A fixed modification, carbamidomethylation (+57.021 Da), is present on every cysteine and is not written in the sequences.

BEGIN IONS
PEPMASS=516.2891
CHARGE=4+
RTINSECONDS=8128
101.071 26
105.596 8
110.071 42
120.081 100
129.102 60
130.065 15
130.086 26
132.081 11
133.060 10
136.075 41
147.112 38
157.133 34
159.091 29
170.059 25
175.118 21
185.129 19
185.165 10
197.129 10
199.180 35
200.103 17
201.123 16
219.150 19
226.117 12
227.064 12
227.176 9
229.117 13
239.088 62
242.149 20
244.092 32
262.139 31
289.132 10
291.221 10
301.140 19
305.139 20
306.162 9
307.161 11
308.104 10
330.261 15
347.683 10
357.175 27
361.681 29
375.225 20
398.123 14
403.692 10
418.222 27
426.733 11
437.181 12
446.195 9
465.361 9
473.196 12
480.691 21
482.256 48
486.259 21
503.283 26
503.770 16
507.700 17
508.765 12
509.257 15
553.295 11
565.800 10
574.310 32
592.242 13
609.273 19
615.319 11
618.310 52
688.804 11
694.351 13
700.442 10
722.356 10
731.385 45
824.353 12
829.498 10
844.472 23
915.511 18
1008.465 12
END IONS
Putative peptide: KNDNHIIQAIALLDQLDK
Match probability: 99%
Chemical formula: C90H152N26O29; Mass error: +2.6 ppm; Bonds covered: 12 of 17; Protein: Nucleolar protein 56 (DASC09_020880, A0AAV5QJ14); Position in protein: 168-185; Neutral mass: 2061.127 Da; Specificity: one end was not made by the enzyme; Stretches of unproven order: K1-H5, A9-I10
Assigned peaks:
y1-18 129.10
y5 618.31
b8(2+) 482.26
y6 731.39
immonium H 110.07
y1 147.11
b10(2+) 574.31
y2 262.14
b6(2+) 361.68
internal-LDQ 357.18
b7(2+) 418.22
y1-17 130.09
immonium Q 101.07
y4 503.28
y7 844.47
y4-17 486.26
y3 375.23
b5(2+) 305.14
b5 609.27
y5-17(2+) 301.14
y8 915.51
b9-17(2+) 509.26
b5-17 592.24
b2-17 226.12
b9-18(2+) 508.77
b6 722.36
b10-17(2+) 565.80

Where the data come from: Species: Saccharomycopsis capsularis. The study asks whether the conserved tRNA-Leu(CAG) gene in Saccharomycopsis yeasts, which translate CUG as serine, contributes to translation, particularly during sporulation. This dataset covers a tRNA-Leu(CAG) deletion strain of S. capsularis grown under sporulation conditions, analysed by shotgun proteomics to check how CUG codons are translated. Conditions of this sample: strain: NRRL Y-17639; genotype: tRNA-Leu(CAG) deletion; material: cells; treatment: sporulation condition; medium: YM agar; time: 24 days at 25 °C. Enzymatic digestion was performed using trypsin. Which instrument and fragmentation? Q Exactive and HCD.